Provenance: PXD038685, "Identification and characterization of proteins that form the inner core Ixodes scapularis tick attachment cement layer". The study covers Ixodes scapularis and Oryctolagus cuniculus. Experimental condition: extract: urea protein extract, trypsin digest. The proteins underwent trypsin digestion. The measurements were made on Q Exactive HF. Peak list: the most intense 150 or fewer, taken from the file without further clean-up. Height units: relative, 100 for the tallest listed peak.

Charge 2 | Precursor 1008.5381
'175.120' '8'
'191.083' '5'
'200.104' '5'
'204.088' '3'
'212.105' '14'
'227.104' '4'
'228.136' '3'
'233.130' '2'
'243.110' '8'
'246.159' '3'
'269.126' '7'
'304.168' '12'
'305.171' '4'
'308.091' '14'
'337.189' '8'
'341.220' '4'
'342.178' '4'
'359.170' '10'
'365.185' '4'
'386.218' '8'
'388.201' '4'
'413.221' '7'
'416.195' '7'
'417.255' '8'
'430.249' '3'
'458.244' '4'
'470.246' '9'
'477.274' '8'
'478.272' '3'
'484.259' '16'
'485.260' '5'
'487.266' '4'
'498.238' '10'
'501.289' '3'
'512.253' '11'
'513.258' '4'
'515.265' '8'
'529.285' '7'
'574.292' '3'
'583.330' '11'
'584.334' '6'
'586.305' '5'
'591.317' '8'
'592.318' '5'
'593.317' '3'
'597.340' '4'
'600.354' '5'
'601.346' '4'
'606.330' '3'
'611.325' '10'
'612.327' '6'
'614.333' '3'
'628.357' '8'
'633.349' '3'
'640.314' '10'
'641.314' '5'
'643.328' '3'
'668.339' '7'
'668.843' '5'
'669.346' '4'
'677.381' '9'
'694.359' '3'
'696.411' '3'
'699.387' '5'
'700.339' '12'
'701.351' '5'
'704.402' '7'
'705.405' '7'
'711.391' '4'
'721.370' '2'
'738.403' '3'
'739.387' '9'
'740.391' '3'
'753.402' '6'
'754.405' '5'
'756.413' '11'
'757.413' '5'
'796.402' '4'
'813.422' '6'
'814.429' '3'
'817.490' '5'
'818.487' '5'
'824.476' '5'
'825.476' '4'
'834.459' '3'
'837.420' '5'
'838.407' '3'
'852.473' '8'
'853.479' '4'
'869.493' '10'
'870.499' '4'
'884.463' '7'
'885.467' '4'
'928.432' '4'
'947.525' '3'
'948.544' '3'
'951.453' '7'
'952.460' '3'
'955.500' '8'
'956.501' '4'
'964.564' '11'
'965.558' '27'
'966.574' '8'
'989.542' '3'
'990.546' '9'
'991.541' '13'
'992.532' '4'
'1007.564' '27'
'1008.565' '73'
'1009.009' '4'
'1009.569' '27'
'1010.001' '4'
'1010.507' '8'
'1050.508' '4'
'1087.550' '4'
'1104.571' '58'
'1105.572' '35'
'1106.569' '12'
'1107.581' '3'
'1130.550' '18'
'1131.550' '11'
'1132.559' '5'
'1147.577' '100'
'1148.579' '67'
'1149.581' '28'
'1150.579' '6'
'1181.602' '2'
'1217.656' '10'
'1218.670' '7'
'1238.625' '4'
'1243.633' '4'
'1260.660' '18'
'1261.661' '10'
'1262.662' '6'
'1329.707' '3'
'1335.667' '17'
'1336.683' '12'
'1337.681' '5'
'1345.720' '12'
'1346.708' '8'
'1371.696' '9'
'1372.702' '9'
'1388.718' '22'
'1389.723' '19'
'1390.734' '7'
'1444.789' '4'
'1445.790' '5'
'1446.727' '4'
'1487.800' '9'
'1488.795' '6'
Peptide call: LGPNFVQIPVNC(cam)PYK(carb)AR
Reliability: probable, 90%
Monoisotopic mass: 2015.0411 Da; Error: +10.2 ppm; Backbone bonds with an ion: 11 of 16; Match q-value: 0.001; Measured neutral mass: 2015.062 Da; Order not shown by the fragments: L1-F5, P13-Y14
Peak assignments: y1 (175.120); y2 (246.159); internal GPN (269.126); internal VQI (341.220); b4-NH3 (365.185); internal GPNF (416.195); y3 (417.255); internal PNFV (458.244); a5 (501.289); b5-NH3 (512.253); b5-NH3 13C (513.258); b5 (529.285); y9²⁺ (574.292); internal PNFVQ (586.305); a6 (600.354); b6-NH3 (611.325); b6-NH3 13C (612.327); b6 (628.357); y5 (677.381); internal PNFVQI (699.387); b7-H2O (738.403); b7-NH3 (739.387); b7-NH3 13C (740.391); b7 (756.413); b7 13C (757.413); y6 (837.420); b8-NH3 (852.473); b8-NH3 13C (853.479); b8 (869.493); b8 13C (870.499); b9-H2O (948.544); y7 (951.453); y7 13C (952.460); y8 (1050.508); y9-NH3 (1130.550); y9-NH3 13C (1131.550); y9-NH3 13C2 (1132.559); y9 (1147.577); y9 13C (1148.579); y9 13C2 (1149.581); y9 13C3 (1150.579); y10-NH3 (1243.633); y10 (1260.660); y10 13C (1261.661); y10 13C2 (1262.662); y11-NH3 (1371.696); y11-NH3 13C (1372.702); y11 (1388.718); y11 13C (1389.723); y11 13C2 (1390.734); y12 (1487.800); y12 13C (1488.795)